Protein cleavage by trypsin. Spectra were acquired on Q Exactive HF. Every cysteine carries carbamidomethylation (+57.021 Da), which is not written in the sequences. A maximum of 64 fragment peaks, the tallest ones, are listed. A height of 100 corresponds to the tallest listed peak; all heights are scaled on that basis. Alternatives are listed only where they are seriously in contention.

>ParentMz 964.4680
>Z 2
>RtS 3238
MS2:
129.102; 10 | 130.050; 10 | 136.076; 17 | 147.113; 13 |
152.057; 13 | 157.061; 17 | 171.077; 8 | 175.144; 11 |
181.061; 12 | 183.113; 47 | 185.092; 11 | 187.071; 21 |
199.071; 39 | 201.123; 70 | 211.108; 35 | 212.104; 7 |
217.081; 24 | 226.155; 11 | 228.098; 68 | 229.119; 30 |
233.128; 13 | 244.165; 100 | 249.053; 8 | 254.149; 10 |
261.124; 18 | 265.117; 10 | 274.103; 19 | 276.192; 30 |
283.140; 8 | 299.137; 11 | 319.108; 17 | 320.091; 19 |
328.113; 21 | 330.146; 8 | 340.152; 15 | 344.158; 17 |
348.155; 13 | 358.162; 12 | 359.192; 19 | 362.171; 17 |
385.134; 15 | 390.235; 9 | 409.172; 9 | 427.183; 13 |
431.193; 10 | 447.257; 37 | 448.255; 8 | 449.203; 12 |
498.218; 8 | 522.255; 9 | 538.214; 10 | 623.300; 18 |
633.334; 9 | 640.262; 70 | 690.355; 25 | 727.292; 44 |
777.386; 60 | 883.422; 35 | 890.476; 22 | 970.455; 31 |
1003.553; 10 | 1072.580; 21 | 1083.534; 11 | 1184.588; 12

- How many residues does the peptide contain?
  17 residues in total.

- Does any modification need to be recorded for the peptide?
  None to report.

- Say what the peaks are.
  * 147.113 = y1
* 244.165 = y2
* 359.192 = y3
* 522.255 = y4
* 623.300 = y5
* 883.422 = y7
* 970.455 = y8
* 1083.534 = y9
* 1184.588 = y10
* 229.119 = b2
* 358.162 = b3
* 129.102 = y1-H2O
* 226.155 = y2-H2O
* 211.108 = b2-H2O
* 340.152 = b3-H2O
* 427.183 = b4-H2O
* 201.123 = a2
* 274.103 = int SEG
* 330.146 = int SPY-H2O
* 344.158 = int PYT-H2O
* 348.155 = int SPY
* 362.171 = int PYT
* 449.203 = int SPYT
* 640.262 = int PYTYD
* 136.076 = Y immonium

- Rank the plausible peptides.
  EVESEGLTISPYTYDPK
Confidence in the match: highly likely
Close rivals: nothing close

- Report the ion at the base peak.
  The ion y2 gives the peak at m/z 244.165; it corresponds to the last 2 residues (PK), charge 1+.

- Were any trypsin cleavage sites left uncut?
  Missed cleavages: none.